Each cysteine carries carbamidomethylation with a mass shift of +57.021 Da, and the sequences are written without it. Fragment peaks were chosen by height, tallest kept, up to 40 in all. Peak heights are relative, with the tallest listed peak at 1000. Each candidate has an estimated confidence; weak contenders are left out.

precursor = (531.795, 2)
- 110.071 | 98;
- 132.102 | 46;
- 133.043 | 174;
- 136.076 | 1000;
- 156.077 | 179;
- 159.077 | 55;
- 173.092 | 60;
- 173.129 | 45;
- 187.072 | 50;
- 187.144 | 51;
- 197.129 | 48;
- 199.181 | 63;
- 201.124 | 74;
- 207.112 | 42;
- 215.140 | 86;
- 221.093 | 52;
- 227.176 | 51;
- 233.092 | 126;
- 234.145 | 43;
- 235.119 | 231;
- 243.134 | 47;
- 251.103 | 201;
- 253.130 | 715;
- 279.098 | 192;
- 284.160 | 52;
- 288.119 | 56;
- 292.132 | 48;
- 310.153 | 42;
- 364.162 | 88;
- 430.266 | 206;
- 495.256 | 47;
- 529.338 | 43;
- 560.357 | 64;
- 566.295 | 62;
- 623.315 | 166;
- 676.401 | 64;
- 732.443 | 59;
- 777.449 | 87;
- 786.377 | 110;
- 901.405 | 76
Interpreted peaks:
m/z 159.08: a2
m/z 187.07: b2
m/z 234.15: y2
m/z 430.27: y4
m/z 529.34: y5
m/z 676.40: y6
m/z 777.45: y7
Top candidate: ADVTFVPVSK (strong, 90%)
Molecular formula: C49H79N11O15
Calculated mass: 1061.5757 Da
Matched intensity: 11%
Protein: Selenocysteine lyase isoform X1 (scly, A0AC58JRM4)
Protein positions: 167-176
Taxon: Danio rerio
Precursor neutral mass: 1061.575 Da

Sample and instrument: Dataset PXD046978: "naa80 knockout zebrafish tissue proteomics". Sampled organism(s): Danio rerio. Sample details: material: gut; genotype: wild type. The protein sample was treated with trypsin for digestion. Acquisition: HCD on Orbitrap Exploris 480.